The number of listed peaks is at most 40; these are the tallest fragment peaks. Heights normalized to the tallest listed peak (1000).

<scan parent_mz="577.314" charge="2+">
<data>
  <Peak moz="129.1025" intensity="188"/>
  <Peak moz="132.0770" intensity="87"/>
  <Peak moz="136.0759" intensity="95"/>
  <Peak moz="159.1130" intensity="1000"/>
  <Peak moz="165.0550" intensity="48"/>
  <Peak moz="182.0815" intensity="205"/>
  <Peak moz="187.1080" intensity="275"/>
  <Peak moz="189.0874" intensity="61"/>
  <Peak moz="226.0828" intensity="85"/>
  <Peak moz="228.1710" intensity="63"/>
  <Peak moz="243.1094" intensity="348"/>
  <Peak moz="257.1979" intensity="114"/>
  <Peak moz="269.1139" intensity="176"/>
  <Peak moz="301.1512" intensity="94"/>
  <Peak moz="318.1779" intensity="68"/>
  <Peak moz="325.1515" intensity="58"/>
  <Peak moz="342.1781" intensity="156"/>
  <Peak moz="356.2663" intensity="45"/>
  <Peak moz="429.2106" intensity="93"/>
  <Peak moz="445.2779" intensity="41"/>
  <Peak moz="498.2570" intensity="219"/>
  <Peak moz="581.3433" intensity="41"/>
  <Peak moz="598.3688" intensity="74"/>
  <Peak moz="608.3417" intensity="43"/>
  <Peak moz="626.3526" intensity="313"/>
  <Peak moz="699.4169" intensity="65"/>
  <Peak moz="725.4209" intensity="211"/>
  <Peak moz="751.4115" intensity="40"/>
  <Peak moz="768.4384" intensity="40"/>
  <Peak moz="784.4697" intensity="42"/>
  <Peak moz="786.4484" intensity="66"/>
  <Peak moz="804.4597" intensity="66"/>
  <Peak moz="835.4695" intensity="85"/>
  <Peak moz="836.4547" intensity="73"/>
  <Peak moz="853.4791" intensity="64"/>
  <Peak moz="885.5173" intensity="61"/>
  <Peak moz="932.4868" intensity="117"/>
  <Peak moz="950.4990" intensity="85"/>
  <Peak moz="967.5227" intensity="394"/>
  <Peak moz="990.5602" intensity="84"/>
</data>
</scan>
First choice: SVNQVKKTSY
Confidence: secure, 99%
Modifications: none | Matched intensity: 79% | Cleavages seen: 8 of 9 | Species: Caenorhabditis elegans | Observed mass: 1152.613 Da | Specificity: one end was not made by the enzyme | Order not fixed by the main ion series: S1-V2
Peak labels: 136.0759 [immonium Y], 159.1130 [a2], 182.0815 [y1], 187.1080 [b2], 189.0874 [internal TS], 228.1710 [internal VK], 243.1094 [internal NQ], 257.1979 [internal KK], 269.1139 [y2], 301.1512 [b3], 342.1781 [internal VNQ], 356.2663 [internal VKK], 429.2106 [b4], 445.2779 [internal KKTS], 498.2570 [y4], 608.3417 [y5-H2O], 626.3526 [y5], 725.4209 [y6], 784.4697 [b7], 835.4695 [y7-H2O], 836.4547 [y7-NH3], 853.4791 [y7], 885.5173 [b8], 950.4990 [y8-NH3], 967.5227 [y8]

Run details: In terms of species, the sample is from Caenorhabditis elegans. Experimental condition: strain: syp-4::ha(ie29); gfp::cosa-1(meIs8); genotype: HA-tagged SYP-4, GFP-tagged COSA-1; material: meiotic nuclei from germline; time: young adult (48 hours after L1); medium: peptone-enriched nematode growth medium with E. coli OP50; treatment: bait: anti-HA antibody (SYP-4::HA); extract: anti-HA immunoprecipitation, in-gel digestion. Peptides were produced with chymotrypsin as the protease.